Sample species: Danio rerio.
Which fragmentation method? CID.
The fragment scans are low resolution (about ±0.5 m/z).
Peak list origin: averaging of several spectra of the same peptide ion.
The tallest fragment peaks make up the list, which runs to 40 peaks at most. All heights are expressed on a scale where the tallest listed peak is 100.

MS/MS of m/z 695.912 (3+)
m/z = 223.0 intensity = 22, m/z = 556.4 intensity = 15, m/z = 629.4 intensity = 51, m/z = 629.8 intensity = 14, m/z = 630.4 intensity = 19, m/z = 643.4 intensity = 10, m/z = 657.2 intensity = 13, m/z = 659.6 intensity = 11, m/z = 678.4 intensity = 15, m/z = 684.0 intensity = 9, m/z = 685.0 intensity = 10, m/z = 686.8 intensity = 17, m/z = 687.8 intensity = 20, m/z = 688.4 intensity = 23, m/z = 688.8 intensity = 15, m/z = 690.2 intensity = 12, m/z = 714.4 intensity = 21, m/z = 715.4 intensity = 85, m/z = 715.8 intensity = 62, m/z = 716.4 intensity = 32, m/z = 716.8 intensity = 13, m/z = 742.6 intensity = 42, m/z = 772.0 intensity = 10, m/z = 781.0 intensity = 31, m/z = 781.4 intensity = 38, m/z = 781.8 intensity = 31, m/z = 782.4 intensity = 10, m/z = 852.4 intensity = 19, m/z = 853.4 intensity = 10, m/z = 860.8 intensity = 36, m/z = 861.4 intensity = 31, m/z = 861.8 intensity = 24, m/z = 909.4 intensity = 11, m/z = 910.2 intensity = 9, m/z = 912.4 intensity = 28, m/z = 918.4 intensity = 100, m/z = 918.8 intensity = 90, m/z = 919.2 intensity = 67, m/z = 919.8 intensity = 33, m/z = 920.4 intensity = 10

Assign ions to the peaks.
556.4 (y4) | 643.4 (y5 +S) | 629.4 (y10^2) | 686.8 (y11^2 +D) | 715.4 (y12^2 +G) | 781.0 (y13^2 +M) | 860.8 (y14^2 +C(cam)) | 918.4 (y15^2 +D) | 657.2 (b5) | 714.4 (b6 +G) | 772.0 (y13-H2O^2) | 909.4 (y15-H2O^2) | 223.0 (a2) | 690.2 (precursor-H2O^3)

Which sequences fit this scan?
SYDC(cam)MGDC(cam)ADMHSYMSR [0.99]

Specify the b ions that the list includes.
b5 and b6.

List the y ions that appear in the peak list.
y4, y5, y10, y11, y12, y13, y14 and y15.

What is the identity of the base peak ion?
The ion y15^2 gives the peak at m/z 918.4; it corresponds to the last 15 residues (DCMGDCADMHSYMSR), charge 2+.

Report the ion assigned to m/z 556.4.
mz=556.4; ion=y4; description=the last 4 residues (YMSR), charge 1+